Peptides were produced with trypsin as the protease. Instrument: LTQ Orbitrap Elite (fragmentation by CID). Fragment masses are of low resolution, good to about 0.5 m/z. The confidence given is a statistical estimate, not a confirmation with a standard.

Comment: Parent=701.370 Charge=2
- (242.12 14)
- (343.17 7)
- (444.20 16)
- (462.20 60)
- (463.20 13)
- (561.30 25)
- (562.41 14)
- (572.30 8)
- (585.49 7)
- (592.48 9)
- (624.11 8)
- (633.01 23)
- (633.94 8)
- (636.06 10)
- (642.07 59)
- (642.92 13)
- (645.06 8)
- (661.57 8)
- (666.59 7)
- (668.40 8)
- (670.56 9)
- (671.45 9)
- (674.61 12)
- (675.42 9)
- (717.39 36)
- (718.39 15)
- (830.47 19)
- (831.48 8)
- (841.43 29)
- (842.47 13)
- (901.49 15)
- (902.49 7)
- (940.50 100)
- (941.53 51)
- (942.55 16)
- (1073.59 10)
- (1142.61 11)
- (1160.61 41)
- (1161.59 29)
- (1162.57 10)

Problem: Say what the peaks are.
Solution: b2 242.12; y5-H2O 444.20; y5 462.20; y5 M+1 463.20; y6 561.30; b6 572.30; b13++ 642.07; y13++ 645.06; b7-NH3 668.40; y7 717.39; y7 M+1 718.39; y8 830.47; y8 M+1 831.48; b8 841.43; b8 M+1 842.47; y9 901.49; y9 M+1 902.49; b9 940.50; b9 M+1 941.53; y11 1073.59; y12-H2O 1142.61; y12 1160.61; y12 M+1 1161.59

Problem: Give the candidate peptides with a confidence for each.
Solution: LQSGDALRVPSGTT, probability 99%

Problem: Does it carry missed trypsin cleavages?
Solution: Missed cleavage count: 1; located after R8.

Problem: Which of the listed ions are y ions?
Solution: y5, y6, y7, y8, y9, y11, y12 and y13.

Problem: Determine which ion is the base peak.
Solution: Peak m/z 940.50 -> b9: the first 9 residues (LQSGDALRV), charge 1+.

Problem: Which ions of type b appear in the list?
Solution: b2, b6, b8, b9 and b13.